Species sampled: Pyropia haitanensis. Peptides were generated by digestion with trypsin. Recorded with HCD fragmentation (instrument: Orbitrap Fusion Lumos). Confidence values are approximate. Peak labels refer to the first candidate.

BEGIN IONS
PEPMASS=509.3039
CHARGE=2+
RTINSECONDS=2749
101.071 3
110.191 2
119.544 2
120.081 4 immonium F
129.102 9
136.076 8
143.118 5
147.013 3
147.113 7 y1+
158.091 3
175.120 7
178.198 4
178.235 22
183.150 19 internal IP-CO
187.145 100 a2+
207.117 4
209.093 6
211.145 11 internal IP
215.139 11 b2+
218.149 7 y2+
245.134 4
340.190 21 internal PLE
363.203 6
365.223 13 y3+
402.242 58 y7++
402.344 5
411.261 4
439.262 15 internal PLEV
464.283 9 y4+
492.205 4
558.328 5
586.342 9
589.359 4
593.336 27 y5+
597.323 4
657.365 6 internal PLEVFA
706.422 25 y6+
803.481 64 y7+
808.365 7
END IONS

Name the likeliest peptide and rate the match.
TIPLEVFAK
Confidence in the match: 99%

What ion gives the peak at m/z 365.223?
m/z 365.223 is labelled y3+, which refers to the last 3 residues (FAK), charge 1+.

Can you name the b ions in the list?
b2.

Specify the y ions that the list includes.
y1, y2, y3, y4, y5, y6 and y7.

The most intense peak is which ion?
The peak at m/z 187.145 belongs to a2+, i.e. the first 2 residues (TI), charge 1+, minus CO.